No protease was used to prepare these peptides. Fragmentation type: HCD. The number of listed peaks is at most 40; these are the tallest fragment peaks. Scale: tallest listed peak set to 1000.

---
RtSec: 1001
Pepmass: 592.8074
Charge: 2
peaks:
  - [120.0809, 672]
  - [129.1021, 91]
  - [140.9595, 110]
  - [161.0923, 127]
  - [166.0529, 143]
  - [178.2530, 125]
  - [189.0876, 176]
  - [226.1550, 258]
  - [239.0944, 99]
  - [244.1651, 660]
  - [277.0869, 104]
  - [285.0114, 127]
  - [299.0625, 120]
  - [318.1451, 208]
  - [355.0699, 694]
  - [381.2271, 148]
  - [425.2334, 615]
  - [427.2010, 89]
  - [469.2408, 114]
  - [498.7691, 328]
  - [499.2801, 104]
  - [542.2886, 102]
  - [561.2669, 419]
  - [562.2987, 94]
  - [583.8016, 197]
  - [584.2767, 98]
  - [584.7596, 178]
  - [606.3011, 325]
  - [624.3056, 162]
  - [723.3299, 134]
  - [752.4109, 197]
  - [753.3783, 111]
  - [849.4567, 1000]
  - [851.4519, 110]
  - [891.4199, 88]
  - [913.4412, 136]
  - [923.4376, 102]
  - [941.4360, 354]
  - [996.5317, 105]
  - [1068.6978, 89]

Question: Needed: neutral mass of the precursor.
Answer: 1183.600 Da = 2 × (m/z − 1.00728).

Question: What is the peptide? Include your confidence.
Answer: TSFPKQDHPK
ID confidence: 0.99
Other possibilities: none in contention

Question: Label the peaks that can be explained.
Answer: immonium F at 120.0809 | y1-18 at 129.1021 | a2 at 161.0923 | b2 at 189.0876 | y2-18 at 226.1550 | y2 at 244.1651 | b3-18 at 318.1451 | y3 at 381.2271 | y7^2 at 425.2334 | int. PKQD at 469.2408 | y8^2 at 498.7691 | y9^2 at 542.2886 | precursor-18^2 at 583.8016 | y5-18 at 606.3011 | y5 at 624.3056 | y6 at 752.4109 | y7 at 849.4567 | b8-18 at 923.4376 | b8 at 941.4360 | y8 at 996.5317

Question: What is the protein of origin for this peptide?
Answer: Lysosomal-trafficking regulator (LYST, Q99698), residues 193 to 202.

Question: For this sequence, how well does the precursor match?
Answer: That is an error of +1.4 ppm, since the calculated m/z is 592.8066.

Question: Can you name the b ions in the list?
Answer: b2 and b8.

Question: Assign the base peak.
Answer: What appears at m/z 849.4567 is y7, namely the last 7 residues (PKQDHPK), charge 1+.